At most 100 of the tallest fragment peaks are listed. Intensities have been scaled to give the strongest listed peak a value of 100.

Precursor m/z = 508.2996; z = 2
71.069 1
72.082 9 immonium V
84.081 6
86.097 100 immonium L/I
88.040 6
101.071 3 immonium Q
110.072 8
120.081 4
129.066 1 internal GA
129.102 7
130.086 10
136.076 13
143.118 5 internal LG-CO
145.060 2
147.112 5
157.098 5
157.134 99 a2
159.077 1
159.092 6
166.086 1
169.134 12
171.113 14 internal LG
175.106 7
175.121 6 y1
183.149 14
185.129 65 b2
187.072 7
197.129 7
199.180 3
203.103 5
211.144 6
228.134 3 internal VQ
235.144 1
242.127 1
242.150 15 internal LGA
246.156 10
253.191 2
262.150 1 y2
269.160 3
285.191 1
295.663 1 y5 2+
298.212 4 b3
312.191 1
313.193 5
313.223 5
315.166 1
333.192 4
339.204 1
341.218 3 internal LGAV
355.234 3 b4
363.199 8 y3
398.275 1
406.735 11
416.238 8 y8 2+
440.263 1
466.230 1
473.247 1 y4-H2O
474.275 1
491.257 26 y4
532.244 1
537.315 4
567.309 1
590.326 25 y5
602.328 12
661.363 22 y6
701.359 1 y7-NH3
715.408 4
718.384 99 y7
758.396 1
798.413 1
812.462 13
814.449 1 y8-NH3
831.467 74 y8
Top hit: AILGAVQTSR, confident
Elemental formula: C43H78N14O14
Calculated mass: 1014.5822 Da
Mass error: +2.4 ppm
Matched intensity: 73%
Bond coverage: 8 of 9
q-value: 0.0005
Neutral mass: 1014.585 Da
Order not shown by the fragments: A1-I2

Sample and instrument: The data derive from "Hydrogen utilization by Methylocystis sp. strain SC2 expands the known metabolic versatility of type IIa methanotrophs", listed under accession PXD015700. Sample from Methylocystis hydrogenophila. Sample conditions: strain: SC2; material: cells. The proteins were cleaved with trypsin. Instrument used: Q Exactive.